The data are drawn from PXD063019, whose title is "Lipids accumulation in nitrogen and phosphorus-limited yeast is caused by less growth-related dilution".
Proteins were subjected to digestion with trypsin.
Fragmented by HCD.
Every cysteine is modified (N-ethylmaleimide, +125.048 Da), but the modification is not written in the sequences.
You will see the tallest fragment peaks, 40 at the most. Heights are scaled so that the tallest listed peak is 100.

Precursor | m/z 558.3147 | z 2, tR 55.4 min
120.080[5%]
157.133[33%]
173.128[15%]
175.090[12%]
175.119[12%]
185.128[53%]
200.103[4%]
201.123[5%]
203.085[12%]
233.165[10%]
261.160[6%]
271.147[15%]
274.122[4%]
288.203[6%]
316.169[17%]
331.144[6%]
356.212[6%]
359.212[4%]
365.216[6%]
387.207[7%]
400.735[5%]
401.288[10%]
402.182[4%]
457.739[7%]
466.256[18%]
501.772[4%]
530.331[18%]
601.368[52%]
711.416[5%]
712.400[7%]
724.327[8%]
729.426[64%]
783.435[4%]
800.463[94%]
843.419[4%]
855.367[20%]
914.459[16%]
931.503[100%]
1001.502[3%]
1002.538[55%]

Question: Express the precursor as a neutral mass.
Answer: 1114.615 Da, from (m/z − 1.00728) × 2.

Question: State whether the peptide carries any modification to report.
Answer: No, none to report.

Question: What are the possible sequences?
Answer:
1. IAMAQAELLR (99%)

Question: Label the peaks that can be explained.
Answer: 157.133 (a2) | 175.090 (int. AM-CO) | 175.119 (y1) | 185.128 (b2) | 200.103 (int. AQ) | 203.085 (int. AM) | 274.122 (int. AMA) | 288.203 (y2) | 316.169 (b3) | 331.144 (int. MAQ) | 356.212 (y6-H2O++) | 359.212 (a4) | 365.216 (y6++) | 387.207 (b4) | 400.735 (y7++) | 401.288 (y3) | 402.182 (int. AMAQ) | 457.739 (y8-NH3++) | 466.256 (y8++) | 501.772 (y9++) | 530.331 (y4) | 601.368 (y5) | 711.416 (y6-H2O) | 712.400 (y6-NH3) | 729.426 (y6) | 783.435 (y7-NH3) | 800.463 (y7) | 931.503 (y8) | 1002.538 (y9)

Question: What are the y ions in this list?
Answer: y1, y2, y3, y4, y5, y6, y7, y8 and y9.

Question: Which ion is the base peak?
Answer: Assignment for m/z 931.503: y8, i.e. the last 8 residues (MAQAELLR), charge 1+.